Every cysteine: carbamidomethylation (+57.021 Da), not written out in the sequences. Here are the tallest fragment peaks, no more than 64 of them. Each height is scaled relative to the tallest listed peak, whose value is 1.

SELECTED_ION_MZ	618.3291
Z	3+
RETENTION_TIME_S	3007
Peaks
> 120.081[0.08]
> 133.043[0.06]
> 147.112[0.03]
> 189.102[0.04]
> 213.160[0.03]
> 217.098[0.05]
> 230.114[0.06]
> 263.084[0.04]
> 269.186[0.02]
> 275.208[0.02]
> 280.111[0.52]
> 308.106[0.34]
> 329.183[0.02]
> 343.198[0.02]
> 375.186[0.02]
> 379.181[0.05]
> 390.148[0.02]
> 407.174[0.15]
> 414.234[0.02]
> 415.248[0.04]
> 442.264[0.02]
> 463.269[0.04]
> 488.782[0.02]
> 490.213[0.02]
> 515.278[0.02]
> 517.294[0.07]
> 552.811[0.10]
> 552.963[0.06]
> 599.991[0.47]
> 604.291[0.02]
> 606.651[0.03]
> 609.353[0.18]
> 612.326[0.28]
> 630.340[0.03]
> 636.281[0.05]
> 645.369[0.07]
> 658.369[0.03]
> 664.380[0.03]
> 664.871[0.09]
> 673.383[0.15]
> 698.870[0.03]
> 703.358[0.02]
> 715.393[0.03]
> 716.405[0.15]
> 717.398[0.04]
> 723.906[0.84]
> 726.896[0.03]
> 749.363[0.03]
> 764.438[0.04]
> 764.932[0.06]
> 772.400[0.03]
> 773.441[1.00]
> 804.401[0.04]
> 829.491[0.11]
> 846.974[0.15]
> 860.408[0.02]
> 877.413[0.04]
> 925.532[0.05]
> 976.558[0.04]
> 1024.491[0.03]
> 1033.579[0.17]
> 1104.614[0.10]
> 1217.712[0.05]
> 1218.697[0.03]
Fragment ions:
y1 +K: 147.112
y2 +K: 275.208
y5 +NQQ: 645.369
y6 +A: 716.405
y7 +L: 829.491
y7 2+: 415.248
y8 +F: 976.558
y8 2+: 488.782
y9 +G: 1033.579
y9 2+: 517.294
y10 +A: 1104.614
y10 2+: 552.811
y11 2+ +L: 609.353
y12 2+ +Q: 673.383
y13 2+ +T: 723.906
y14 2+ +V: 773.441
y15 2+ +F: 846.974
b2 +CF: 308.106
b3 +V: 407.174
b5 +TQ: 636.281
b6 +L: 749.363
b9 +AGF: 1024.491
y12-NH3 2+: 664.871
y13-NH3 2+: 715.393
y14-H2O 2+: 764.438
y14-NH3 2+: 764.932
b4-H2O: 490.213
a1: 133.043
a2: 280.111
a3: 379.181
prec-H2O 3+: 612.326
TQ internal: 230.114
VTQ internal: 329.183
TQL internal: 343.198
TQLA internal: 414.234
VTQL internal: 442.264
imm. F: 120.081
Matches:
1) CFVTQLAGFLANQQKK (confidence 0.99)
Molecular formula: C83H133N23O23S; Calculated mass: 1851.9665 Da; Explained intensity: 80%; Bonds covered: 13 of 15

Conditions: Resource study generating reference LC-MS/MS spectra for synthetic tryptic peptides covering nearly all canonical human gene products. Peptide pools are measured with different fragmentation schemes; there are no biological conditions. Ion dissociation was performed by HCD. Material: synthetic peptides.